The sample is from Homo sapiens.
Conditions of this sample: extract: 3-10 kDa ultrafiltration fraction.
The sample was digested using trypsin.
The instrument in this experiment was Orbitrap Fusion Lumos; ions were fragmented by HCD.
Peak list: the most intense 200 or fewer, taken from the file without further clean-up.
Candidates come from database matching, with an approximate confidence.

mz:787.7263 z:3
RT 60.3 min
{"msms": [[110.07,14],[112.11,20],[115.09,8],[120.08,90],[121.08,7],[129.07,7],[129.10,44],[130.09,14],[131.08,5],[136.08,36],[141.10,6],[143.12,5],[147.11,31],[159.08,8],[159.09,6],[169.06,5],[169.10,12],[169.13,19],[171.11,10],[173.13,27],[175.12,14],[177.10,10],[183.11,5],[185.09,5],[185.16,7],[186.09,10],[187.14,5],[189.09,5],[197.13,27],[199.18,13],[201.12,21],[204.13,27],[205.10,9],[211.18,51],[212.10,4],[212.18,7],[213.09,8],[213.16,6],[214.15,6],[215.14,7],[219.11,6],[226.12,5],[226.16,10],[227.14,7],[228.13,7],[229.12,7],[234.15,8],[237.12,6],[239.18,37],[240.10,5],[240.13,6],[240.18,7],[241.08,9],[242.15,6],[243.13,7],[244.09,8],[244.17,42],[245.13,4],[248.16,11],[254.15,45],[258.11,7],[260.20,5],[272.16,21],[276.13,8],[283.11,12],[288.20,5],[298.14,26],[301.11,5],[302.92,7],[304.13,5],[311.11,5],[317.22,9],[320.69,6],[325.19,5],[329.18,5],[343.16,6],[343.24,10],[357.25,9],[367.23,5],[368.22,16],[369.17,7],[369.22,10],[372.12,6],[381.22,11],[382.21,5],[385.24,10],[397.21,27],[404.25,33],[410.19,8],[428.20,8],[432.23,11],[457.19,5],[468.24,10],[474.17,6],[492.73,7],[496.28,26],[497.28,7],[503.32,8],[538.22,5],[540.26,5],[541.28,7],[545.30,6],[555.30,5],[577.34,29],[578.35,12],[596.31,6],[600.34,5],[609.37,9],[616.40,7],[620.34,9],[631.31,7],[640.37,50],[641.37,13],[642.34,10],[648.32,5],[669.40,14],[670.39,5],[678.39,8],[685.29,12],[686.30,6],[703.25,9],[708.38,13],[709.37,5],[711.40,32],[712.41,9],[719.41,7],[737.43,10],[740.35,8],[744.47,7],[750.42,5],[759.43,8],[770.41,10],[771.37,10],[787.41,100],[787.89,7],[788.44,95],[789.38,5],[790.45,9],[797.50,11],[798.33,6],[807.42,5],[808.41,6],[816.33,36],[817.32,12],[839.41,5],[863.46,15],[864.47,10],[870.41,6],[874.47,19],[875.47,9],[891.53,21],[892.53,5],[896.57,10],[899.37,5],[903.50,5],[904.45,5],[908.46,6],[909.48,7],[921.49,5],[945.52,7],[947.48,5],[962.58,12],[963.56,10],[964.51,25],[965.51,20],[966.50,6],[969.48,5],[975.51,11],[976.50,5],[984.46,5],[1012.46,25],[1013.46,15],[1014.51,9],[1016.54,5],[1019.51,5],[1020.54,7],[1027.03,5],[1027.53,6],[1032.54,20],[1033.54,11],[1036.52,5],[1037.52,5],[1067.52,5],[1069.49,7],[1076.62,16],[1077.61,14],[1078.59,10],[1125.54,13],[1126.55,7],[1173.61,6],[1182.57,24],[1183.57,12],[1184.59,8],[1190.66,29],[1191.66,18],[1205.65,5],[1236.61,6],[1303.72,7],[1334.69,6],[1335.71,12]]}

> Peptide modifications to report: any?
Yes, specifically deamidation on N2.

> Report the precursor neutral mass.
First m/z − 1.00728, then × 3: 2360.157 Da.

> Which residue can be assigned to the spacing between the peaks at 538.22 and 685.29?
The gap equals 147.07 and corresponds to phenylalanine (F), which has a residue mass of 147.07.

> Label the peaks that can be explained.
147.11 y1 +K, 244.17 y2 +P, 343.24 y3 +V, 272.16 y5^2 +AE, 640.37 y6 +P, 320.69 y6^2, 711.40 y7 +A, 874.47 y8 +Y, 975.51 y9 +T, 1032.54 y10 +G, 1236.61 y12 +GF, 229.12 b2 +LN[+0.9840], 538.22 b5 +DGH, 685.29 b6 +F, 816.33 b7 +M, 1012.46 b9 +PV, 1125.54 b10 +L, 1182.57 b11 +G, 129.10 y1-H2O, 130.09 y1-NH3, 226.16 y2-H2O, 227.14 y2-NH3, 798.33 b7-H2O, 201.12 a2, 984.46 a9, 240.13 internal APA, 298.14 internal PAE, 367.23 internal PVLG, 397.21 internal PAEV, 110.07 Imm-H, 120.08 Imm-F, 136.08 Imm-Y, 121.08 Imm-F 13C, 641.37 y6 13C, 686.30 b6 13C, 875.47 y8 13C, 1013.46 b9 13C, 1033.54 y10 13C, 1126.55 b10 13C, 1183.57 b11 13C

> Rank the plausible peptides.
LN[+0.9840]DGHFMPVLGFGTYAPAEVPK
Match probability: 95%
Also possible: -

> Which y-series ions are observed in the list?
y1, y2, y3, y5, y6, y7, y8, y9, y10 and y12.